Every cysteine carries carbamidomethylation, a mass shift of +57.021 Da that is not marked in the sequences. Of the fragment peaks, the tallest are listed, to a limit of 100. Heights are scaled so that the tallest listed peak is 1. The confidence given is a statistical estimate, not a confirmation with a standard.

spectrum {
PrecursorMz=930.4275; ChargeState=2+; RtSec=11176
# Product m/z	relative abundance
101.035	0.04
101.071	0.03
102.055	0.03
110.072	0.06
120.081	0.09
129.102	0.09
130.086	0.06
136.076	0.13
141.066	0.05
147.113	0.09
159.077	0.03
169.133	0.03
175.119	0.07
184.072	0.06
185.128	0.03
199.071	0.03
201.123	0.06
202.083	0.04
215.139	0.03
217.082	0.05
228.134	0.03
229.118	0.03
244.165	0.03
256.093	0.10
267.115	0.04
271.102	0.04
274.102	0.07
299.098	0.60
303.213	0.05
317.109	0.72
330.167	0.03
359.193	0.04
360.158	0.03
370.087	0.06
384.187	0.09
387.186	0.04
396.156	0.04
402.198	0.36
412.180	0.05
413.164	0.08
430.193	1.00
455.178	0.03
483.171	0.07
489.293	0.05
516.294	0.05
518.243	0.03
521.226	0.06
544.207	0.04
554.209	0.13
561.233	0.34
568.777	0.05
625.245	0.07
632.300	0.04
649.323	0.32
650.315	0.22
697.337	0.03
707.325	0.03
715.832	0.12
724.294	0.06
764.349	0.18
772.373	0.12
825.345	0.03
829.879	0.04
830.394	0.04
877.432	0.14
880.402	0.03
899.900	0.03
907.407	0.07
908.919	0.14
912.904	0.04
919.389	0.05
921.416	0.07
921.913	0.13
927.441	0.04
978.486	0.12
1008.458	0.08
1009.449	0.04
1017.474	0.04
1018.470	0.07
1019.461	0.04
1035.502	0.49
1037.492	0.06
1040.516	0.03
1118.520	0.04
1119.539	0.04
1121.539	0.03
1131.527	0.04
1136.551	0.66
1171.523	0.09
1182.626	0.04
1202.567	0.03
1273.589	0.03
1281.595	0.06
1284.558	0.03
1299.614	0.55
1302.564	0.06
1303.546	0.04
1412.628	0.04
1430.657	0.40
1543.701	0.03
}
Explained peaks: y1 (147.11); y2 (303.21); y3 (489.29); y4 (649.32); y5 (764.35); y6 (877.43); y7 (978.49); y8 (1035.50); y9 (1136.55); y9²⁺ (568.78); y10 (1299.61); y10²⁺ (650.32); y11 (1430.66); y11²⁺ (715.83); y12²⁺ (772.37); y13²⁺ (829.88); y14²⁺ (880.40); b1 (101.04); b2 (202.08); b3 (317.11); b4 (430.19); b5 (561.23); b6 (724.29); b7 (825.35); y1-H2O (129.10); y1-NH3 (130.09); y4-NH3 (632.30); y8-NH3 (1018.47); y10-H2O (1281.60); y11-NH3²⁺ (707.33); b2-H2O (184.07); b3-H2O (299.10); b4-H2O (412.18); a4 (402.20); p-H2O²⁺ (921.42); p-NH3²⁺ (921.91); internal-TG-H2O (141.07); internal-TG (159.08); internal-TD-H2O (199.07); internal-DI-CO (201.12); internal-TL (215.14); internal-TD (217.08); internal-DI (229.12); internal-TDI (330.17); internal-DIM (360.16); internal-GTLD (387.19); internal-MYT (396.16); immonium Y (136.08)
Rank 1: [+43.0058]-GTDIMYTGTLDCWRK
Posterior probability: 0.99
Formula: C79H122N22O26S2 | Precursor mass error: +3.4 ppm | Matched intensity: 75% | Protein match: ADP/ATP translocase 2 (SLC25A5, P05141) | Organism: Homo sapiens | Precursor neutral mass: 1858.840 Da | Order taken from the database: none

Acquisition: This one is from Homo sapiens. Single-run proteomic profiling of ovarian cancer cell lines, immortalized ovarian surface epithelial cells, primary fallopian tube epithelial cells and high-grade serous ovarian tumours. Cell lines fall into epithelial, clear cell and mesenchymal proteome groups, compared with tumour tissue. Conditions of this sample: material: cell line; strain: KURAMOCHI. Cleaved with trypsin. The fragments were produced by HCD.